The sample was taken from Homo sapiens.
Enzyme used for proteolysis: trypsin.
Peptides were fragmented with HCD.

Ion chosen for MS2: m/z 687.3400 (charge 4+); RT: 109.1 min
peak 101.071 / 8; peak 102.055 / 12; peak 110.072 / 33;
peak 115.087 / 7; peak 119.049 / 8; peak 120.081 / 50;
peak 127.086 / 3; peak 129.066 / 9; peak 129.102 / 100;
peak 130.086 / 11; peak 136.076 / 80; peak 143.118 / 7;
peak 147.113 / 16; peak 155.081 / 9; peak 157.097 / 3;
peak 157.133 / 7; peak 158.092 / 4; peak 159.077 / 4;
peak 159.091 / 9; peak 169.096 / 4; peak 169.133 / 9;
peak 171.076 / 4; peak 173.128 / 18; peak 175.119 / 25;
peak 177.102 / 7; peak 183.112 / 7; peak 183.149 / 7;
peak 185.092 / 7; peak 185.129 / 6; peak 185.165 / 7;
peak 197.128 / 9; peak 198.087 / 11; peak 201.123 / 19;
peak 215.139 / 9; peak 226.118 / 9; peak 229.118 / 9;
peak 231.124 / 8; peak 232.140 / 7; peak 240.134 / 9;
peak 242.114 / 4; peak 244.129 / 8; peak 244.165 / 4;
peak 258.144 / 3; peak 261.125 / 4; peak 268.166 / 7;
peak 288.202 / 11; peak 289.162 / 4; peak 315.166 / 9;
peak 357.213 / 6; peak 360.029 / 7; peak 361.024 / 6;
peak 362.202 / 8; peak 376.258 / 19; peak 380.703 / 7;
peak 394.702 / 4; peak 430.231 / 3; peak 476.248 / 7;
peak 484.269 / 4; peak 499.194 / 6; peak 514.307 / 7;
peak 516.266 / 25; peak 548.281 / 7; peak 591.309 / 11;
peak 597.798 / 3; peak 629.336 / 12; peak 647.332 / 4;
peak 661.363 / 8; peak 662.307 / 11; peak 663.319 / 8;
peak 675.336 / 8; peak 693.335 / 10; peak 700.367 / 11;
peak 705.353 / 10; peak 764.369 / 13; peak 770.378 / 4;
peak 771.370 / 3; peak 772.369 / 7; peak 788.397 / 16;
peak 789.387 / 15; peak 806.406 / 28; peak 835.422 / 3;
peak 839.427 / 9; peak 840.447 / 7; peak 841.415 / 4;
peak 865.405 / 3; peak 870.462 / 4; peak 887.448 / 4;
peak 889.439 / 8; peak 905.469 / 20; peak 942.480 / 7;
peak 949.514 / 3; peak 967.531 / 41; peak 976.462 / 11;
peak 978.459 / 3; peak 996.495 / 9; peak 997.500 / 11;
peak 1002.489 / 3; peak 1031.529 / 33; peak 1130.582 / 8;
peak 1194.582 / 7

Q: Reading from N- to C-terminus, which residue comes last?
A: It is lysine (K).

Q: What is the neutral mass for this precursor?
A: Evaluating 4 × (m/z − 1.00728) gives 2745.331 Da.

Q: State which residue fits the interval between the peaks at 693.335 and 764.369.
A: The spacing comes out at 71.034. That corresponds to alanine (A), residue mass 71.037.

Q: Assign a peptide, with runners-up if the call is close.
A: KDLYANTVLSGGTTMYPGIADRM[Oxidation]QK 90%

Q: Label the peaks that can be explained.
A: y1 at 147.113 | y5 at 693.335 | y6 at 764.369 | y9 at 1031.529 | y9^2+ at 516.266 | y10 at 1194.582 | y10^2+ at 597.798 | y11^2+ at 663.319 | b2 at 244.129 | b3 at 357.213 | b5 at 591.309 | b6 at 705.353 | b7 at 806.406 | b8 at 905.469 | y1-18 at 129.102 | y1-17 at 130.086 | y2-17 at 258.144 | y4-64 at 514.307 | y5-64 at 629.336 | y6-64 at 700.367 | y7-18^2+ at 430.231 | y9-64 at 967.531 | y9-64^2+ at 484.269 | b2-18 at 226.118 | b7-18 at 788.397 | b7-18^2+ at 394.702 | b8-18 at 887.448 | int. PGI at 268.166 | int. NTV at 315.166 | immonium Q at 101.071 | immonium Y at 136.076